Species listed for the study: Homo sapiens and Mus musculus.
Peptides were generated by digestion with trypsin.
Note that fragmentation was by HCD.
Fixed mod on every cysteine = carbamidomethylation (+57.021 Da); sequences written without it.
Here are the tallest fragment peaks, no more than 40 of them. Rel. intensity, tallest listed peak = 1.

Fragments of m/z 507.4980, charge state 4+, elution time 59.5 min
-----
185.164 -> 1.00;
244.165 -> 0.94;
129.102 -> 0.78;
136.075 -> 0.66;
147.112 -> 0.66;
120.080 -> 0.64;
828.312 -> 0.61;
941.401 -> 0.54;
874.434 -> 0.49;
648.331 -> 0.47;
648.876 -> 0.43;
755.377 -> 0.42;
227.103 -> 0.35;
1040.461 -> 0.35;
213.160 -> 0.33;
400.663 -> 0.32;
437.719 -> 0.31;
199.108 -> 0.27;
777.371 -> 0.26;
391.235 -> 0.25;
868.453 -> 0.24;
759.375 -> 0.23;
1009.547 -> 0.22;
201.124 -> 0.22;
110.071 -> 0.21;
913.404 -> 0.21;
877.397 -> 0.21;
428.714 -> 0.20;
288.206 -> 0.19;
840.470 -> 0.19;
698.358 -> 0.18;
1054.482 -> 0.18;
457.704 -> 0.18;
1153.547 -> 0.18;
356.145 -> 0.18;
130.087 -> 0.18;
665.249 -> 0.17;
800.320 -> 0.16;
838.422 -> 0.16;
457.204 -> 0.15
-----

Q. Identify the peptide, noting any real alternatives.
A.
* VLGFCHYYLPEEQFPK - high

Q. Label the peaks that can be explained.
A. 147.112 is y1 | 244.165 is y2 | 391.235 is y3 | 648.331 is y5 | 777.371 is y6 | 874.434 is y7 | 437.719 is y7++ | 213.160 is b2 | 877.397 is b7 | 1040.461 is b8 | 1153.547 is b9 | 129.102 is y1-H2O | 130.087 is y1-NH3 | 759.375 is y6-H2O | 428.714 is y7-H2O++ | 185.164 is a2 | 199.108 is int. PE-CO | 227.103 is int. PE | 356.145 is int. PEE | 110.071 is imm(H) | 120.080 is imm(F) | 136.075 is imm(Y)

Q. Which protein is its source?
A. Sodium/potassium-transporting ATPase subunit alpha-3 (ATP1A3, P13637, Homo sapiens), residues 542 to 557 (shared; other genes: 1).